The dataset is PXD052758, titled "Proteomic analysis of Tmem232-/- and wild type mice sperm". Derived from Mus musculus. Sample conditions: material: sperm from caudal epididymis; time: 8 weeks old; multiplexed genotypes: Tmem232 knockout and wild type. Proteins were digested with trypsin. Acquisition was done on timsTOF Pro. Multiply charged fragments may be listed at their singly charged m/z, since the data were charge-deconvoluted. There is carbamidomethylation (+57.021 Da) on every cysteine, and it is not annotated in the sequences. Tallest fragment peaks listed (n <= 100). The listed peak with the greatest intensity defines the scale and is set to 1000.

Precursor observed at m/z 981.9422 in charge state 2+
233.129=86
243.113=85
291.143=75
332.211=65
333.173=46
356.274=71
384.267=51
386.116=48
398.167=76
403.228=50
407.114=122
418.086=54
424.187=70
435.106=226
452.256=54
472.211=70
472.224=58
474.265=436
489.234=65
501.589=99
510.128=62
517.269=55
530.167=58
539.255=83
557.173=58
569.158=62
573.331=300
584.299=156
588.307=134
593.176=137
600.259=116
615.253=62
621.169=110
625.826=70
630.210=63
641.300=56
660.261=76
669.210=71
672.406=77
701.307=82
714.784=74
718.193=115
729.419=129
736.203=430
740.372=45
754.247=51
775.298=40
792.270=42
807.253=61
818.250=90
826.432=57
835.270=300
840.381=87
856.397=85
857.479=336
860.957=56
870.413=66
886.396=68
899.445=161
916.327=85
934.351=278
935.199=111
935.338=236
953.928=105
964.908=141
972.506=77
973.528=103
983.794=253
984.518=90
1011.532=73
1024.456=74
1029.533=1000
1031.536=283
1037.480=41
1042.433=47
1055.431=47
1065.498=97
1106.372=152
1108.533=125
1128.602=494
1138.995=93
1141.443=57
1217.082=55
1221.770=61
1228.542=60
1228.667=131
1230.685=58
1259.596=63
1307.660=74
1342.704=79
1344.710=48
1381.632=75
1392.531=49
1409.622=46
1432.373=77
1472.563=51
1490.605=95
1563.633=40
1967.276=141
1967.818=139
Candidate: CGGCGEDVVGDGAGVVALDR (99%)
Modifications: only the fixed ones; Monoisotopic mass: 1961.8571 Da; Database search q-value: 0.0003; Protein: Thyroid receptor-interacting protein 6 (Trip6, Q9Z1Y4); Protein positions: 283-302; Observed mass: 1961.870 Da; Order not shown by the fragments: C1-C4, G5-E6, G12-A13, L18-R20
Peak annotations: 1029.533 is y11 | 1128.602 is y12 | 474.265 is y4 | 736.203 is b7 | 857.479 is y9 | 573.331 is y5 | 835.270 is b8 | 934.351 is b9 | 435.106 is b4 | 1106.372 is b11 | 593.176 is a6 | 729.419 is y7 | 407.114 is a4 | 718.193 is b7-H2O | 621.169 is b6 | 916.327 is b9-H2O | 1342.704 is y14 | 672.406 is y6 | 972.506 is y10 | 1011.532 is y11-H2O | 403.228 is y3